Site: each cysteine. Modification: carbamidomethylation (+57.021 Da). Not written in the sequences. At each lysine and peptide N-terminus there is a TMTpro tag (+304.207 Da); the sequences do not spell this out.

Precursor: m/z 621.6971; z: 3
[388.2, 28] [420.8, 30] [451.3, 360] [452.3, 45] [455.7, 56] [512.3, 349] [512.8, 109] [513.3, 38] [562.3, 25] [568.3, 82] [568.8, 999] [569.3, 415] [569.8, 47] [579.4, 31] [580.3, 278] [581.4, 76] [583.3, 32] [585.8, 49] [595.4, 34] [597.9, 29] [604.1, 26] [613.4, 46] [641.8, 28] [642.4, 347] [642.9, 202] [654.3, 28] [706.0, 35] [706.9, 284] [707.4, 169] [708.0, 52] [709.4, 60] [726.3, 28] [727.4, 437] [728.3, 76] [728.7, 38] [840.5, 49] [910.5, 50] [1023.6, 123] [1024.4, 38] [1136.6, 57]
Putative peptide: EEYLALIFEK (very strong, 99%)
Modified residues: only the fixed ones
Elemental formula: C76[13C]14H141N13[15N]4O24
Matched intensity: 69%
Observed mass: 1862.069 Da
Order taken from the database: E1-Y3, L4-A5
Assignments:
ion	m/z
y1+	451.3
y2+	580.3
y3+	727.4
y4+	840.5
b3+	726.3
b5+	910.5
b5++	455.7
b6+	1023.6
b6++	512.3
b7+	1136.6
b7++	568.8
b8++	642.4
b9++	707.4
y2-H2O+	562.3
y3-H2O+	709.4
y1+ 13C	452.3
y2+ 13C	581.4
y3+ 13C	728.3
b6+ 13C	1024.4

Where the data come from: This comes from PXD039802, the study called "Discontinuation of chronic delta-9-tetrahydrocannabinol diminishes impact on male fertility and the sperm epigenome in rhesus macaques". Source organism: Macaca mulatta. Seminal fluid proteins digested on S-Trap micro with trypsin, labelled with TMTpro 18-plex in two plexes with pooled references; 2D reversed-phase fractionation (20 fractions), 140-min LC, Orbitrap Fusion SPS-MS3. The enzyme used for digestion was trypsin. Recorded on Orbitrap Fusion. Fragment tolerance: 0.5 m/z.